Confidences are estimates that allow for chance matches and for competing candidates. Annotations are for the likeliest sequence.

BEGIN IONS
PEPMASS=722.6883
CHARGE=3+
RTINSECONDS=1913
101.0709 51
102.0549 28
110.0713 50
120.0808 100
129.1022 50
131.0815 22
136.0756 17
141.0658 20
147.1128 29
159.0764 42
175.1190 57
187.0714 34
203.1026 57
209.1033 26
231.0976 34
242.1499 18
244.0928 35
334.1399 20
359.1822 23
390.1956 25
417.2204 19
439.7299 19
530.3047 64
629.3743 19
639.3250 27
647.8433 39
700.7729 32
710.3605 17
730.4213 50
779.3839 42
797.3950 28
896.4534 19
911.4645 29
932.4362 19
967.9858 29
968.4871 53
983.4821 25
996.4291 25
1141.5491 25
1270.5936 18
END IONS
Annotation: y1 +K at 147.11, y9 at 983.48, y11 +SA at 1141.55, b2 +HA at 209.10, b6 at 639.33, b7 +A at 710.36, b8 +S at 797.40, y1-H2O at 129.10, b8-H2O at 779.38, b8-H2O^2 at 390.20, b9-H2O^2 at 439.73, immonium E at 102.05, immonium H at 110.07, immonium F at 120.08
Possible peptides: {"HAFSPVASVESASGETLHS(fo)PK": "20%", "HAFSPVASVESAS(fo)GETLHSPK": "10%", "HAFSPVASVESASGET(fo)LHSPK": "5%", "none of these": "65%"}
These differ only in where the modification sits.

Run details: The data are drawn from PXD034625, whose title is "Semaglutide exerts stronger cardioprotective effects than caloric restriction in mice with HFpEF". Sample species: Mus musculus. Sample details: material: blood plasma. Peptides were generated by digestion with trypsin. The technique used to fragment the peptides was HCD.